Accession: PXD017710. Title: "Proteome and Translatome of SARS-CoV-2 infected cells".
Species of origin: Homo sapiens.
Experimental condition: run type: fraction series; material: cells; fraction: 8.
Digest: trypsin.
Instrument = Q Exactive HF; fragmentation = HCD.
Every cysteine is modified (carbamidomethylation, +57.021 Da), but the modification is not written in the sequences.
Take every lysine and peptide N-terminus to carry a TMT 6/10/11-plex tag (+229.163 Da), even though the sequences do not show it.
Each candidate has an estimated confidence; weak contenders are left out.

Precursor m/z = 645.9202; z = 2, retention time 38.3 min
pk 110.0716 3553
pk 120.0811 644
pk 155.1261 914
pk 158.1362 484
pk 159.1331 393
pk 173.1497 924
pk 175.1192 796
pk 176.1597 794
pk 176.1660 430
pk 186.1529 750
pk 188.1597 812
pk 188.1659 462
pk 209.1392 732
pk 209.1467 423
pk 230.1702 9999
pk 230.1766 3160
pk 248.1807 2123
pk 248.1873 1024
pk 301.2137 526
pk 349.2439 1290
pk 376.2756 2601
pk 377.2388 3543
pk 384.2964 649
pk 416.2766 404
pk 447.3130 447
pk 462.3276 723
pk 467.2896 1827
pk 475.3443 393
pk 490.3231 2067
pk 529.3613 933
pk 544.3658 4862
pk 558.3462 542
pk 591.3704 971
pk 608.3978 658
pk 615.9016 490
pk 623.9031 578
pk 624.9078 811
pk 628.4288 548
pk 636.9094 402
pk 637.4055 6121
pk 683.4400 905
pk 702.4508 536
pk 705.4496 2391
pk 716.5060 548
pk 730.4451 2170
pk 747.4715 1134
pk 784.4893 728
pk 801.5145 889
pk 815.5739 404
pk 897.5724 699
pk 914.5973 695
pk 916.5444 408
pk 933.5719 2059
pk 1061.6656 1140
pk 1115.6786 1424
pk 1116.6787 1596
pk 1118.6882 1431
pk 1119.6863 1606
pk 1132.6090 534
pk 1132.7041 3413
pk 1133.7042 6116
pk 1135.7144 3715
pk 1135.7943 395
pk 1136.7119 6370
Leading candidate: FITRPAK
P(correct): 99%
Modified residues: only the fixed ones
Formula: C55[13C]8H105N13[15N]2O13
Monoisotopic mass: 1289.8225 Da
Intensity explained: 40%
Observed mass: 1289.826 Da
Ion assignments: 376.2756 y1; 447.3130 y2; 544.3658 y3; 801.5145 y5; 914.5973 y6; 377.2388 b1; 490.3231 b2; 591.3704 b3; 747.4715 b4; 683.4400 y4-NH3; 784.4893 y5-NH3; 897.5724 y6-NH3; 730.4451 b4-NH3; 349.2439 a1; 462.3276 a2; 636.9094 prec-H2O++; 637.4055 prec-NH3++; 120.0811 imm F; 230.1702 tag ion